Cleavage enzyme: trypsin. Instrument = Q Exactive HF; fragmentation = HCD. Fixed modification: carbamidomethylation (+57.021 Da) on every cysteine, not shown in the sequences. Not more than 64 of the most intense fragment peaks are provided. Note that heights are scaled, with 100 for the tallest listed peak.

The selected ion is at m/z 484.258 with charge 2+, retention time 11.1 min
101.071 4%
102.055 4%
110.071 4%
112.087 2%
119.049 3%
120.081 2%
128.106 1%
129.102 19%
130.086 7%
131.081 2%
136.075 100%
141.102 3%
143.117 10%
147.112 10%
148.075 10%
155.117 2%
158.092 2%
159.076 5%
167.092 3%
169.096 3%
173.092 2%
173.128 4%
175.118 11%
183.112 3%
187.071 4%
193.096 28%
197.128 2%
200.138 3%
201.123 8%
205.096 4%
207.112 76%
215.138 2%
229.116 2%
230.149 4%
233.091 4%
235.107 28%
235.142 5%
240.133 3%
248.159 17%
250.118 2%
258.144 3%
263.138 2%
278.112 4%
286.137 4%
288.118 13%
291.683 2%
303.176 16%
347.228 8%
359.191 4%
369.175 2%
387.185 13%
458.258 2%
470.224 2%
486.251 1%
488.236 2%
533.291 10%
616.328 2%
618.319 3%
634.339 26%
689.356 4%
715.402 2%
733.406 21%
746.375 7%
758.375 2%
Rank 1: AYVTGEVTK - 0.99
Modifications: none; Theoretical neutral mass: 966.5022 Da; Bonds covered: 6 of 8; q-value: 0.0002; Observed mass: 966.501 Da; Order not shown by the fragments: A1-Y2, G5-E6
Peak annotations:
y1: 147.11
y2: 248.16
y3: 347.23
y5: 533.29
y6: 634.34
y7: 733.41
b2: 235.11
y1-H2O: 129.10
y1-NH3: 130.09
y2-H2O: 230.15
y4-H2O: 458.26
y5-H2O++: 258.14
y6-H2O: 616.33
y7-H2O: 715.40
a2: 207.11
TG-CO internal: 131.08
TG internal: 159.08
VT-CO internal: 173.13
VT-H2O internal: 183.11
GE internal: 187.07
VT internal: 201.12
EV internal: 229.12
YV-CO internal: 235.14
YV internal: 263.14
GEV internal: 286.14
TGE internal: 288.12
VTGE internal: 387.19
imm(E): 102.06
imm(Y): 136.08